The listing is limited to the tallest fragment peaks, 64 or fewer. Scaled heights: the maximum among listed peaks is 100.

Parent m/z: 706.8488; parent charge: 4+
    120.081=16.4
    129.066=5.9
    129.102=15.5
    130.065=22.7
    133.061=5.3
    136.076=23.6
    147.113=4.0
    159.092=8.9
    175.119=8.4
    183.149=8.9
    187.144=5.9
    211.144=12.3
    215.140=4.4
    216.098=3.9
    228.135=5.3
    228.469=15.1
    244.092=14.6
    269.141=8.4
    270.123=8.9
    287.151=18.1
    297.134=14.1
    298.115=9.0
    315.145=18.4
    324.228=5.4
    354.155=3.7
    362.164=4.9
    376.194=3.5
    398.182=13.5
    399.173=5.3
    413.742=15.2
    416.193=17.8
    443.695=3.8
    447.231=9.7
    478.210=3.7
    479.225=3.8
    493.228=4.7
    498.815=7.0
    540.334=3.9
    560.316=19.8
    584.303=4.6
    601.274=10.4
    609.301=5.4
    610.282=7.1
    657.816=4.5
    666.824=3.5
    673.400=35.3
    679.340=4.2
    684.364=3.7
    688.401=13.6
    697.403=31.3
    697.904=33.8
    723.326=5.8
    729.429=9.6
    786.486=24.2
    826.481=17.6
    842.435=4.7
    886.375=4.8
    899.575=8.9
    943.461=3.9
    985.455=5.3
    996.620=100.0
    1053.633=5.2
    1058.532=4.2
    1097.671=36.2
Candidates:
1) ARHGGEDYVFSLLTGYCEPPTGVSLR, good, 90%
Modified residues: none
Elemental formula: C125H190N34O39S
Calculated monoisotopic mass: 2823.3650 Da
Error: +0.4 ppm
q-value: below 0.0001
Species: Homo sapiens
Precursor neutral mass: 2823.366 Da
Residues whose order the peaks leave open: A1-D7, F10-S11, L13-Y16, C17-E18, P20-L25
Fragment matches:
imm. F	120.081
imm. Y	136.076
y1	175.119
b7++	362.164
y8++	413.742
b8++	443.695
b9++	493.228
b11-H2O++	601.274
b11++	610.282
b12-H2O++	657.816
b12++	666.824
b7	723.326
y7	729.429
y8	826.481
b8	886.375
b9	985.455
y10	1058.532
Probably co-isolated: QWTPLIILANSR [z=2] - b2 315.145, y3 376.194, b3 416.193, y4 447.231, y5 560.316, y6 673.400, y7 786.486, y8 899.575, y9 996.620, y10 1097.671

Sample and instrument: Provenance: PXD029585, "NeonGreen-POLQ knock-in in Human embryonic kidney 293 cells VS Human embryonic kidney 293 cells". Species of origin: Homo sapiens. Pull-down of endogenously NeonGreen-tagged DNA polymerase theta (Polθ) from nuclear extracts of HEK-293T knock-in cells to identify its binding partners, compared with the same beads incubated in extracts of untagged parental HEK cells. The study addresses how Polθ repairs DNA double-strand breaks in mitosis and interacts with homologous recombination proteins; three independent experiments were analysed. Sample conditions: strain: HEK-293T; material: nuclear extract; extract: mNeonGreen-Trap immunoprecipitation. The protease used was trypsin. Fragmentation by HCD; spectra measured on Orbitrap Exploris 480.